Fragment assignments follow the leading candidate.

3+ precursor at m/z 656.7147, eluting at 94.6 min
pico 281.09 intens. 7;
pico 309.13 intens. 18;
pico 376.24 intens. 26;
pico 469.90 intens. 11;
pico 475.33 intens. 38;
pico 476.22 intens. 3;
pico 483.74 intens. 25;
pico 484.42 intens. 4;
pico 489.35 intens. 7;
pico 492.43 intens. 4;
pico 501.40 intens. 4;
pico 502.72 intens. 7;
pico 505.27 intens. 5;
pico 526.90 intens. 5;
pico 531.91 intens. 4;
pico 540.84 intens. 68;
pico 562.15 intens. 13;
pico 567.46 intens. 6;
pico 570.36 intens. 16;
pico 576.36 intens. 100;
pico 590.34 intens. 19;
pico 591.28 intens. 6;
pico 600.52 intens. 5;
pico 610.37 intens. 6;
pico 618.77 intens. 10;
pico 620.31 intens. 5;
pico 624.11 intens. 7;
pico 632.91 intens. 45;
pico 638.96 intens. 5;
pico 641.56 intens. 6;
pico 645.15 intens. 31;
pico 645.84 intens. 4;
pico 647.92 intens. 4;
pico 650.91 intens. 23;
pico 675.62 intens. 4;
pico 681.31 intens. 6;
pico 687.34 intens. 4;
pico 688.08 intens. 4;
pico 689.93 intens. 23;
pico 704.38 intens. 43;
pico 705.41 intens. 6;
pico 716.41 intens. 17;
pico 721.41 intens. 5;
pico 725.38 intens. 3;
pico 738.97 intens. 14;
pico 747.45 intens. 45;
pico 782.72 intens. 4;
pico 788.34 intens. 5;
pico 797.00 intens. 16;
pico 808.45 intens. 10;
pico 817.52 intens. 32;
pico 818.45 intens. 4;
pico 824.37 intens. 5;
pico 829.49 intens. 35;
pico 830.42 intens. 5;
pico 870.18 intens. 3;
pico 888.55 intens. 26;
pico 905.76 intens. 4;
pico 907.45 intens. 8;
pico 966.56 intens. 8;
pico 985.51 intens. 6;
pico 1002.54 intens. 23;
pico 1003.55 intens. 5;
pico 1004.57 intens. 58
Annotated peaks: y1 376.24, y2 475.33, y2+i 476.22, b7^2 483.74, b3 501.40, b8^2 540.84, b4-18 or y8^2 570.36, b9^2 576.36, y3 590.34, y3+i 591.28, b10^2 632.91, p-18^3 650.91, y4-17 687.34, b11^2 689.93, y4 704.38, y4+i 705.41, b5 716.41, b12^2 747.45, b13^2 797.00, y5 817.52, y5+i 818.45, b6 829.49, b6+i 830.42, y6 888.55, b7 966.56, y7-17 985.51, y7 1002.54, y7+i 1003.55
Peptide: (+229.16)-TGLSQLHNALNDVK(+229.16)
Conf.: 0.99
Competing matches: none
Modified residues: a TMT 6/10/11-plex tag on the N-terminus and a TMT 6/10/11-plex tag on K14 | Monoisotopic mass: 1967.1206 Da | Error: +0.9 ppm | Share of listed intensity explained: 69% | Bonds covered: 10 of 13 | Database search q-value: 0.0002 | Order taken from the database: T1-L3, S4-Q5

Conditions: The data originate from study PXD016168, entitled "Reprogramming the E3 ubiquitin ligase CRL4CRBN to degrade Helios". The sample under study is from Homo sapiens. The sample: run type: fraction series; strain: Jurkat; material: cells; health: T-cell acute lymphoblastic leukemia cell line; time: 4 hours; tmt channels: vehicle (DMSO) x3, ALV1 1 µM, ALV2 1 µM; fraction: 4. The digestion used trypsin. Run on Orbitrap Fusion Lumos, fragmented with CID. MS2 resolution: low (0.5 m/z tolerance).